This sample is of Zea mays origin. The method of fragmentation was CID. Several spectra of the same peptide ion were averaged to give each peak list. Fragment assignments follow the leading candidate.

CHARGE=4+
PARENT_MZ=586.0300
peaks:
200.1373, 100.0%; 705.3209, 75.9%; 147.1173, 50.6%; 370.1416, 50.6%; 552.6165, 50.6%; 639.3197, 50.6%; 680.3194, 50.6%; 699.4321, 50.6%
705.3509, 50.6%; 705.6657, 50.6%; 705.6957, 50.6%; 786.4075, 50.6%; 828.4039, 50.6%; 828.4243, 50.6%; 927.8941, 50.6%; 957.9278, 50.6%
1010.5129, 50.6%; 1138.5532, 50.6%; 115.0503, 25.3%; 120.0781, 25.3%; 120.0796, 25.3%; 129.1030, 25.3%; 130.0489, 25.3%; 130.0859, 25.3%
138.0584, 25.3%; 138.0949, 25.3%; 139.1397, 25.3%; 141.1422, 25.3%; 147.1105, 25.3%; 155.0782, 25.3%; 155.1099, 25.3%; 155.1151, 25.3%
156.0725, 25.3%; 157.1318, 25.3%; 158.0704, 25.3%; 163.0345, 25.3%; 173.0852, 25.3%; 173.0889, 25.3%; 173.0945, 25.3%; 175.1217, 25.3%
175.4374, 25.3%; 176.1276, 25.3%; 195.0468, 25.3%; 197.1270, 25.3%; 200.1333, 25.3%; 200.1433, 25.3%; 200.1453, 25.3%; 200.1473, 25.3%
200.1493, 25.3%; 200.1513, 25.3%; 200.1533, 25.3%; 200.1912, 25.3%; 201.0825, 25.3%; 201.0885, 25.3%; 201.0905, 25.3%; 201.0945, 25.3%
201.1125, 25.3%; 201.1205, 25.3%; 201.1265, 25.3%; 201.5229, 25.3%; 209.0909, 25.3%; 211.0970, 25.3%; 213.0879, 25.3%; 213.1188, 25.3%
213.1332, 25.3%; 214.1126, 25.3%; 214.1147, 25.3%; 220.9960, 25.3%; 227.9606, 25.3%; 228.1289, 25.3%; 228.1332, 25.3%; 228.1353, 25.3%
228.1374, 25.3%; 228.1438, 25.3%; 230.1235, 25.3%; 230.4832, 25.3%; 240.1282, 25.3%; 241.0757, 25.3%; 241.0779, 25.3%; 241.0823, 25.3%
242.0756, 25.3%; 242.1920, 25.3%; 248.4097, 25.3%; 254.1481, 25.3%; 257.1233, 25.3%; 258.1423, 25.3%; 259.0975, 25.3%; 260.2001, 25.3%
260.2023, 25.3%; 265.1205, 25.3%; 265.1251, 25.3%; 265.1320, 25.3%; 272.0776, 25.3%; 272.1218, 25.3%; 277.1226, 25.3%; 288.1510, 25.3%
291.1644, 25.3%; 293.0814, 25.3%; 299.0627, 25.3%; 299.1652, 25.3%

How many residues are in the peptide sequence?
A total of 19 residues.

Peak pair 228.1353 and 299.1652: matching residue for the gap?
The gap equals 71.0299 and corresponds to alanine (A), which has a residue mass of 71.0371.

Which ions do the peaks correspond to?
200.1373 is a2; 705.3209 is y17^3+; 552.6165 is y13^3+; 639.3197 is y5; 705.6657 is y17^3+ isotope; 786.4075 is y6; 828.4039 is y13^2+; 1010.5129 is y8; 1138.5532 is y9; 120.0796 is F immonium; 129.1030 is y1-H2O; 130.0859 is y1-NH3; 147.1105 is y1; 228.1353 is b2; 260.2001 is y2; 299.1652 is b3

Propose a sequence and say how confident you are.
NLAEEEPEKYQSHFSEYIK, probability 0.99

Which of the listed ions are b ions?
b2 and b3.

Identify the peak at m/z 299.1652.
The ion b3 gives the peak at m/z 299.1652; it corresponds to the first 3 residues (NLA), charge 1+.

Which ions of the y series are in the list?
y1, y2, y5, y6, y8, y9, y13 and y17.

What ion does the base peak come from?
That peak, m/z 200.1373, is a2: the first 2 residues (NL), charge 1+, minus CO.